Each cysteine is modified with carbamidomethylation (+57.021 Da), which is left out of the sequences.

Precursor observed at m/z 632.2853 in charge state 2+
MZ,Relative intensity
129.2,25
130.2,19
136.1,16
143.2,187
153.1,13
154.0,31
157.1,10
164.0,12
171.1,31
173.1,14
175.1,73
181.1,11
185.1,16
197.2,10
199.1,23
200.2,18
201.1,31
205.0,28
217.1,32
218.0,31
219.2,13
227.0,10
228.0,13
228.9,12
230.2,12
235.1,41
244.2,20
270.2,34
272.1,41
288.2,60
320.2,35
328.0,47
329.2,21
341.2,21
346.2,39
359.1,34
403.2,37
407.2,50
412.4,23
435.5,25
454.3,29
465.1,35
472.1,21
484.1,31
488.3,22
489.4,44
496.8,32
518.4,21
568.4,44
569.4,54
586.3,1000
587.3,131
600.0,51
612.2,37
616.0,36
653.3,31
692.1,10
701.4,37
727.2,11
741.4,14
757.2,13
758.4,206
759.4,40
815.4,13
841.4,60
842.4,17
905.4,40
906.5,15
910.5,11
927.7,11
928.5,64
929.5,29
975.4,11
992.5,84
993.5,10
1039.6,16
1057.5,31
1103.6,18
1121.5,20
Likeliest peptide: AAESM[Oxidation]GDPSNLR [secure]
Molecular formula: C49H82N16O21S | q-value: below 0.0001 | Protein: Short-chain dehydrogenase/reductase SDR (MSMEI_4026, I7GCW9) | Species: Mycolicibacterium smegmatis | Precursor neutral mass: 1262.556 Da | Order taken from the database: S9-N10
Labelled peaks:
mz,ion
143.2,b2+
175.1,y1+
244.2,a3+
270.2,y2-H2O+
272.1,b3+
288.2,y2+
341.2,b4-H2O+
359.1,b4+
489.4,y4+
496.8,y9++
568.4,y5-H2O+
569.4,y5-NH3+
586.3,y5+
587.3,y5+ iso1
701.4,y6+
758.4,y7+
759.4,y7+ iso1
905.4,y8+
906.5,y8+ iso1
992.5,y9+
993.5,y9+ iso1

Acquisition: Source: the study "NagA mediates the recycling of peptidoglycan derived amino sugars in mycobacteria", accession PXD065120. The material is from Mycolicibacterium smegmatis. Experimental condition: material: whole cells; medium: Middlebrook 7H9; time: mid-exponential phase (OD600 0.8); genotype: wild type. The proteins underwent trypsin digestion. Measurements were performed with Orbitrap Fusion as the instrument. Fragments were measured at unit resolution, so match them within 0.5 m/z.